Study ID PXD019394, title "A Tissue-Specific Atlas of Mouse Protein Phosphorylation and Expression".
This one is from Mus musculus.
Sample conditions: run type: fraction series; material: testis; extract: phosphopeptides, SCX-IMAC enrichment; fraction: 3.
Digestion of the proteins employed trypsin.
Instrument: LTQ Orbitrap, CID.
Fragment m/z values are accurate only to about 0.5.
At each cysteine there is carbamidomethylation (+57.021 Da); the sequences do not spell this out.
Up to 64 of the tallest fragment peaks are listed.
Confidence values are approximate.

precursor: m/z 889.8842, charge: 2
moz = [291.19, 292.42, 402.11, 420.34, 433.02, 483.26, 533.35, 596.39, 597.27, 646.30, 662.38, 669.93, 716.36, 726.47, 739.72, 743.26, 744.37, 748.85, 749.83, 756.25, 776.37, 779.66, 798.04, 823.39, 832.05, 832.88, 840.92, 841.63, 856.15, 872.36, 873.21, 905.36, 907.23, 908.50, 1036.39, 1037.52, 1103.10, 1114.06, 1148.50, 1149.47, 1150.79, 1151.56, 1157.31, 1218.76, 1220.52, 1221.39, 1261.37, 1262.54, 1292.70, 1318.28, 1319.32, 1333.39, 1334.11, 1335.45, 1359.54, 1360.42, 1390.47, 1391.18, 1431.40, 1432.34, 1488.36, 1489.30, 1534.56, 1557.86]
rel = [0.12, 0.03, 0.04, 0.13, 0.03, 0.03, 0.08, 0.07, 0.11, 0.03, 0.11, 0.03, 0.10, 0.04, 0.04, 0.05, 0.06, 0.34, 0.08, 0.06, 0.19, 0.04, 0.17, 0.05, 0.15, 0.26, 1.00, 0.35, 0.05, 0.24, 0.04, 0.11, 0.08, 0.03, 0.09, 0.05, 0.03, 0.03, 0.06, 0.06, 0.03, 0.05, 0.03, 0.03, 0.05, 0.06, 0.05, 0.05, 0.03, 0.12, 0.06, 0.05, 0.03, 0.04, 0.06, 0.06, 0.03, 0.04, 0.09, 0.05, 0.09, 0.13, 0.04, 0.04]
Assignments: y3+ = 291.19 | y4+ = 420.34 | y5+ = 533.35 | y6+ = 662.38 | y7+ = 776.37 | y9+ = 1036.39 | y10+ = 1151.56 | y11+ = 1318.28 | y12+ = 1431.40 | y12++ = 716.36 | y13++ = 798.04 | b6+ = 743.26 | b7+ = 872.36 | b11+ = 1359.54 | b12+ = 1488.36 | y4-H2O+ = 402.11 | y11-H3PO4+ = 1220.52 | y12-H3PO4+ = 1333.39 | y13-H3PO4++ = 748.85 | b8-H3PO4+ = 905.36 | b10-H3PO4+ = 1148.50 | b11-H3PO4+ = 1261.37 | b12-H3PO4+ = 1390.47 | b14-H3PO4+ = 1534.56 | precursor-H3PO4++ = 840.92 | b7+ iso1 = 873.21 | y9+ iso1 = 1037.52 | b11-H3PO4+ iso1 = 1262.54 | y11+ iso1 = 1319.32 | b11+ iso1 = 1360.42 | y12+ iso1 = 1432.34
Best hit: LAYLS[Phospho]DEMNEIESGK
Estimated confidence: high, 99%
Alternative assignments: -
Modifications: phosphorylation on S5
Chemical formula: C72H116N17O31PS
Monoisotopic mass: 1777.7481 Da
Matched intensity: 63%
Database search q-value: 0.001
Protein match: Exosome complex exonuclease RRP44 (Dis3, Q9CSH3)
Measured neutral mass: 1777.754 Da
Residues whose order the peaks leave open: L1-A2, S13-K15